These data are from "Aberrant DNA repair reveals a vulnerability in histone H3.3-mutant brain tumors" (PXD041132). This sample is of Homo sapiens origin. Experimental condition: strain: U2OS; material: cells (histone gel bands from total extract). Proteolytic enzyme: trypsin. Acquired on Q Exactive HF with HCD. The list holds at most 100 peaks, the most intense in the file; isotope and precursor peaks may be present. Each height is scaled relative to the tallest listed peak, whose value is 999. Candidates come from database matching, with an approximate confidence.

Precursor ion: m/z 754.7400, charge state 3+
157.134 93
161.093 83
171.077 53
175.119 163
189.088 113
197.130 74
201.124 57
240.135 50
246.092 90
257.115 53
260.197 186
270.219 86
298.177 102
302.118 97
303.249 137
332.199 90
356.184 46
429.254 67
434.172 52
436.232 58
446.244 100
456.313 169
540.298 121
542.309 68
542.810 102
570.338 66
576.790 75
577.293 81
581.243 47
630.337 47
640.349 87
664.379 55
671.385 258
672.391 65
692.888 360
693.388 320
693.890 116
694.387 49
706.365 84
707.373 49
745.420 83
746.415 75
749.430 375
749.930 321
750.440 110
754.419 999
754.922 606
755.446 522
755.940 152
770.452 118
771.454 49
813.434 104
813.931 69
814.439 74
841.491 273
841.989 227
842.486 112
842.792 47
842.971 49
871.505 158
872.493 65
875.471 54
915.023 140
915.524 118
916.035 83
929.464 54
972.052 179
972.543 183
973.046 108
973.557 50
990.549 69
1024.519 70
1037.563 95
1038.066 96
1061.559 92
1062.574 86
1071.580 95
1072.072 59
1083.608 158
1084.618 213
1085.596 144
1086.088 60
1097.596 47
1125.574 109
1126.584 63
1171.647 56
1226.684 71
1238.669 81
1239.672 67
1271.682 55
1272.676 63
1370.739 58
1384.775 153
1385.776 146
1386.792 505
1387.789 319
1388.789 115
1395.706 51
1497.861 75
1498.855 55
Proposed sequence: STMNFK[+56.0262]IGGVTERMPTPVIK
Probability correct: 0.90
Modifications: propionylation on K6; Calculated monoisotopic mass: 2261.1912 Da; Explained intensity: 33%; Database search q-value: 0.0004; Stretches of unproven order: S1-T2, G9-V10, T11-T16, P17-V18, I19-K20
Peak labels:
- 749.430: y14^2+
- 692.888: y13^2+
- 749.930: y14^2+ M+1
- 693.388: y13^2+ M+1
- 841.491: y15^2+
- 841.989: y15^2+ M+1
- 260.197: y2
- 972.052: y17^2+
- 456.313: y4
- 1384.775: y13
- 1385.776: y13 M+1
- 915.023: y16^2+
- 915.524: y16^2+ M+1
- 693.890: y13^2+ M+2
- 189.088: b2
- 842.486: y15^2+ M+2
- 298.177: internal TPV
- 446.244: internal NFK[+56.0262]
- 302.118: b3-H2O
- 1038.066: y18^2+ M+1
- 1037.563: y18^2+
- 161.093: a2
- 1497.861: y14
- 1171.647: y10
- 664.379: y12^2+
- 1498.855: y14 M+1
- 171.077: b2-H2O
- 434.172: b4
- 694.387: y13^2+ M+3
- 581.243: b5